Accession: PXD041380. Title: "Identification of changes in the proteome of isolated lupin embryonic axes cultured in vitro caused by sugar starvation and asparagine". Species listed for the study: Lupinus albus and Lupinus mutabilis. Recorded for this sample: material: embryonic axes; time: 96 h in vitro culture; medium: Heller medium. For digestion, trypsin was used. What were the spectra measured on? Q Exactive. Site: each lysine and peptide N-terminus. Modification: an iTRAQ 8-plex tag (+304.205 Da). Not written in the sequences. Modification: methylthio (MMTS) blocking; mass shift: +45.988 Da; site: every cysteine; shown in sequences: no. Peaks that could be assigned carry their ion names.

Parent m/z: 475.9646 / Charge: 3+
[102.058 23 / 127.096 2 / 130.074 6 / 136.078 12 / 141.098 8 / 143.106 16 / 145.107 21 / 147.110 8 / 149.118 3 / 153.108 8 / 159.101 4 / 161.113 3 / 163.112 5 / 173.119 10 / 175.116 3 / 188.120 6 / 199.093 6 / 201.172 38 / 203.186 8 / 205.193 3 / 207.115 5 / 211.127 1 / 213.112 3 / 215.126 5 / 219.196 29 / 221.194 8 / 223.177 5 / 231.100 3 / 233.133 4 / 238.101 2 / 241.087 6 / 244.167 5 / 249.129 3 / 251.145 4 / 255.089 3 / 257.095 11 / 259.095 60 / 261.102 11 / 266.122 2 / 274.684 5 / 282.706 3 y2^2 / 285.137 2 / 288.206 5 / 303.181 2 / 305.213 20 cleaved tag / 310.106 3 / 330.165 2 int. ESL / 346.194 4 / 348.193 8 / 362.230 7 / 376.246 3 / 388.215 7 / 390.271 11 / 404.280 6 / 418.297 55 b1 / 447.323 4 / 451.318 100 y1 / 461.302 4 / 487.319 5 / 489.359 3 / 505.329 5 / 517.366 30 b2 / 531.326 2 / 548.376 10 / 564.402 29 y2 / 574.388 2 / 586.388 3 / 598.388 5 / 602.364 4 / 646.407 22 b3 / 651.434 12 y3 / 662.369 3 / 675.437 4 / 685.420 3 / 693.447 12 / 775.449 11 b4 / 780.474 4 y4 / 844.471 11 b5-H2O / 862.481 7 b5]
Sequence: LVEESLK (confidence 0.98)
Modified residues: only the fixed ones; Calculated monoisotopic mass: 1424.8700 Da; Precursor mass error: +1.4 ppm; Intensity explained: 38%; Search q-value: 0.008; Stretches of unproven order: none